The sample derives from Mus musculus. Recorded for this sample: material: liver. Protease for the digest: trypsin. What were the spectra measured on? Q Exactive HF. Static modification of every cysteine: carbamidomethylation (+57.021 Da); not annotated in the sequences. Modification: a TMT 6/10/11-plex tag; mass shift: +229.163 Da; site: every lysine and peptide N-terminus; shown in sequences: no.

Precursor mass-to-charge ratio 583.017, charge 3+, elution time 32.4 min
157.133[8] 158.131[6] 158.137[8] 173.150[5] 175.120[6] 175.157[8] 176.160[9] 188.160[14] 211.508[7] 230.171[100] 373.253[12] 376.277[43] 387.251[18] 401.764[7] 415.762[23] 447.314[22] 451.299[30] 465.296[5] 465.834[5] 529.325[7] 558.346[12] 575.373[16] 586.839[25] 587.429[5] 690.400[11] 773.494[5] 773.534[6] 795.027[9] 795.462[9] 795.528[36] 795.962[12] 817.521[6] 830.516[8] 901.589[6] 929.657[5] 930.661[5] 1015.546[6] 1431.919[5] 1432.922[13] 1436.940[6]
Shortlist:
#1 KGEGVQN[+0.9840]QAK - 0.99
Elemental formula: C67[13C]12H134N17[15N]3O23
Calculated mass: 1746.0244 Da
Intensity explained: 55%
Cleavages seen: 8 of 9
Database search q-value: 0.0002
Source protein: Ribosome-binding protein 1 (Rrbp1, Q99PL5)
Taxon: Mus musculus
Measured neutral mass: 1746.029 Da
Peaks accounted for:
376.277: y1
447.314: y2
575.373: y3
690.400: y4
587.429: b1
773.494: b3
387.251: b3^2
830.516: b4
415.762: b4^2
465.296: b5^2
529.325: b6^2
586.839: b7^2
558.346: y3-17
230.171: tag ion